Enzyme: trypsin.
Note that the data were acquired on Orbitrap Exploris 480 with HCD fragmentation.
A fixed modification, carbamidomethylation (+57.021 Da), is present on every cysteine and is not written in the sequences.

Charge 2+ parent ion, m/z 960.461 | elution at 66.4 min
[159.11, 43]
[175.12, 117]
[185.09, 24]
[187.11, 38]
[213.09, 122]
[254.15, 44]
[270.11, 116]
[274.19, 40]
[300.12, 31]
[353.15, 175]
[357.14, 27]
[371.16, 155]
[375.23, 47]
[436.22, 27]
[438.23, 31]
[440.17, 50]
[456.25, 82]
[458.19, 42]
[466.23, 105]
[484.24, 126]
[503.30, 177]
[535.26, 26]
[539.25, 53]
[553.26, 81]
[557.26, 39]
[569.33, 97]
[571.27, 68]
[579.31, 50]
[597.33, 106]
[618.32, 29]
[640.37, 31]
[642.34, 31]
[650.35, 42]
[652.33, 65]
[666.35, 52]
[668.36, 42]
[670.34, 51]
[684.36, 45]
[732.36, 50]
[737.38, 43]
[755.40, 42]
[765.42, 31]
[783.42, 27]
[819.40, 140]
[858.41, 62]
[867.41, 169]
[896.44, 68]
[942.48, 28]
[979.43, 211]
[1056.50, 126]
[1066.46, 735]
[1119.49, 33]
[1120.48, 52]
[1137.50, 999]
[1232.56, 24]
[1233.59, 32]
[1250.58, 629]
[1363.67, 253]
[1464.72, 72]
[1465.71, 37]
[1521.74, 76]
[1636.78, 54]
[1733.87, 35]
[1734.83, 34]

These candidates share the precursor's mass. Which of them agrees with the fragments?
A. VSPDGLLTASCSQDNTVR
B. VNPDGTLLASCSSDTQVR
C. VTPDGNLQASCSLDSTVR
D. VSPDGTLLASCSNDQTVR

Choice D, VSPDGTLLASCSNDQTVR. Ion matches (b and y): 14 for A, 4 for B, 4 for C and 20 for D.

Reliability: very high, 99%
Interpreted peaks: y(10) at 1137.50, y(9) at 1066.46, y(11) at 1250.58, y(12) at 1363.67, y(8) at 979.43, y(4) at 503.30, y(16)++ at 867.41, int(PDGT) at 371.16, y(7) at 819.40, int(PDGTL) at 484.24, int(PD) at 213.09, y(1) at 175.12, int(PDG) at 270.11, int(PDGTLL) at 597.33, y(14) at 1521.74, y(13) at 1464.72, b(7)-H2O at 652.33, y(16)-H2O++ at 858.41, y(15) at 1636.78, b(6)-H2O at 539.25, y(10)-NH3 at 1120.48, b(7) at 670.34, y(6) at 732.36, y(3) at 375.23, a(2) at 159.11, y(2) at 274.19, b(6) at 557.26, b(2) at 187.11, y(10)-H2O at 1119.49, b(8)-H2O at 765.42, int(SPD) at 300.12, y(5) at 618.32, b(8) at 783.42, int(SPDG) at 357.14, y(11)-H2O at 1232.56, int(SP) at 185.09